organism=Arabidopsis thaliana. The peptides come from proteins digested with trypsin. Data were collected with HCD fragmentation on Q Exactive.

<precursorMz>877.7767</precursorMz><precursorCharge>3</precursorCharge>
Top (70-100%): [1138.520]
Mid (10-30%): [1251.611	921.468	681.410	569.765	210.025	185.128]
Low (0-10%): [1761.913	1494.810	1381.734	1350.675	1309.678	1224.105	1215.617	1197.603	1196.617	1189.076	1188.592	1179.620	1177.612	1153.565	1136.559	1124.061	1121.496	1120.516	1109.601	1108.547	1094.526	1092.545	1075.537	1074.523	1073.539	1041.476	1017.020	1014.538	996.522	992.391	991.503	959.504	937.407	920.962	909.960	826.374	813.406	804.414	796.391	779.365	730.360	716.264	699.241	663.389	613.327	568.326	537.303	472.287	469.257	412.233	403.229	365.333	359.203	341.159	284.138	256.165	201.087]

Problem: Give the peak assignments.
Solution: 537.30 is y4; 826.37 is y6; 1041.48 is y8; 1138.52 is y9; 569.77 is y9^2+; 1251.61 is y10; 1350.68 is y11; 1761.91 is y14; 909.96 is y15^2+; 959.50 is y16^2+; 1073.54 is y18^2+; 1124.06 is y19^2+; 1188.59 is y20^2+; 1224.11 is y21^2+; 185.13 is b2; 256.17 is b3; 813.41 is b8; 1153.57 is b11; 937.41 is y7-17; 1120.52 is y9-18; 1121.50 is y9-17; 796.39 is b8-17; 201.09 is internal-AE; 284.14 is internal-PW; 341.16 is internal-GPW; 412.23 is internal-PWK; 469.26 is internal-GPWK; 716.26 is internal-PSQC(cam)EN

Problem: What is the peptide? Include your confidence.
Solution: LAAETNNVGPWKVIPSQC(cam)ENYIK
Estimated probability: 99%
Runners-up: none close

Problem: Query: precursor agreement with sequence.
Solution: theoretical_mz=877.7794; error=-3.0 ppm.

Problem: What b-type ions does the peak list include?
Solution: b2, b3, b8 and b11.